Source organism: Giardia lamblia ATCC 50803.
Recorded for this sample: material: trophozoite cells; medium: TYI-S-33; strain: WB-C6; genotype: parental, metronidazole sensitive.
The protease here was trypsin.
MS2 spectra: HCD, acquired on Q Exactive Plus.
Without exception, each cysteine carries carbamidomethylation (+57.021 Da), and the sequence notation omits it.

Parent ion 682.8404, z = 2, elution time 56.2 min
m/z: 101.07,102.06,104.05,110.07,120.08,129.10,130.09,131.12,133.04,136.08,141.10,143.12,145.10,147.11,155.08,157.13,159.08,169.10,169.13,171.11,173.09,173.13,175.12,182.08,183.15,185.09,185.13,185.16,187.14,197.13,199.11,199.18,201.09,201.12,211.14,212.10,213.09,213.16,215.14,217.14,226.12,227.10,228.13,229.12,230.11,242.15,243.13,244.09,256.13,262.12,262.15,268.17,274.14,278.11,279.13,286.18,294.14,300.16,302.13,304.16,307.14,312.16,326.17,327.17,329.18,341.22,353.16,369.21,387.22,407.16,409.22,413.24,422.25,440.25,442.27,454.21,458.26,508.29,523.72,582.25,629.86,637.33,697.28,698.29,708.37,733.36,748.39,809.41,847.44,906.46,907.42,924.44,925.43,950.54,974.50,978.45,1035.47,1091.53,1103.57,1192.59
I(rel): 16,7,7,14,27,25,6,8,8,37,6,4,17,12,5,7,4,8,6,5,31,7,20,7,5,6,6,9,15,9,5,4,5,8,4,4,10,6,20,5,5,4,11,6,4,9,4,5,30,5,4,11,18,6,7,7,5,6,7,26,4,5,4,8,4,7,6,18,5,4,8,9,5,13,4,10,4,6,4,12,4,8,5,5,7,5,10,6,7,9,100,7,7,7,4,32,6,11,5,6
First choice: TATLAPIDYDER, 99%
Modifications: none; Formula: C59H93N15O22; Matched intensity: 53%; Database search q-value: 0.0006; Neutral mass: 1363.666 Da; Order not fixed by the main ion series: T1-A2, P6-I7, Y9-D10
Peak assignments:
ion	m/z
E immonium	102.06
Y immonium	136.08
internal AP-CO	141.10
a2	145.10
b2-H2O	155.08
internal LA-CO	157.13
internal AP	169.10
b2	173.09
y1	175.12
internal PI-CO	183.15
internal LA	185.13
internal TL-CO	187.14
internal TL-H2O	197.13
internal ID-CO	201.12
internal PI	211.14
internal TL	215.14
internal ID	229.12
b3-H2O	256.13
internal ATL-H2O	268.17
b3	274.14
internal ATL	286.18
y2	304.16
internal PID	326.17
b4-H2O	369.21
b4	387.22
b5-H2O	440.25
y7++	454.21
b5	458.26
y4	582.25
y5	697.28
y7	907.42
y8	978.45
y9	1091.53
y10	1192.59